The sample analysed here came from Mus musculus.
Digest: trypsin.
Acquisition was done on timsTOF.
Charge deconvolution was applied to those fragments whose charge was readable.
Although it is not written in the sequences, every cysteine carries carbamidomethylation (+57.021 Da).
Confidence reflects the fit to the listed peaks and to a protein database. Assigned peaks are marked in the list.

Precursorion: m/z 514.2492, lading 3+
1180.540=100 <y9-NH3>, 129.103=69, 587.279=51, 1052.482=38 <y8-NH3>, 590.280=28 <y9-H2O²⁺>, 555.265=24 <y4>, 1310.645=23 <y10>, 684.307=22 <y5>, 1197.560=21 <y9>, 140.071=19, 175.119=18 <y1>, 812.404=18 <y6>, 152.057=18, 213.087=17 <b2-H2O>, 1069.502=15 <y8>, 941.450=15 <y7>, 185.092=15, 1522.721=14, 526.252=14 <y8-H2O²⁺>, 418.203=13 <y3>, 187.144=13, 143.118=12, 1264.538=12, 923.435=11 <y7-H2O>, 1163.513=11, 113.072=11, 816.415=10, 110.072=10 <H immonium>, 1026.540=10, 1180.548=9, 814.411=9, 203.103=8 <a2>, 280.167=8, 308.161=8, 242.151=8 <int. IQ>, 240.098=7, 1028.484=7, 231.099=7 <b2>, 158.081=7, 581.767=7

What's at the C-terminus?
R, arginine.

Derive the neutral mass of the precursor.
Evaluating 3 × (m/z − 1.00728) gives 1539.726 Da.

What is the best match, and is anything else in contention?
ETIQQEKEHNER (near certain)

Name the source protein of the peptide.
Thymosin beta 15b like (Tmsb15l, Q8C0W0), residues 68 to 79 (other genes whose proteins hold it: 2).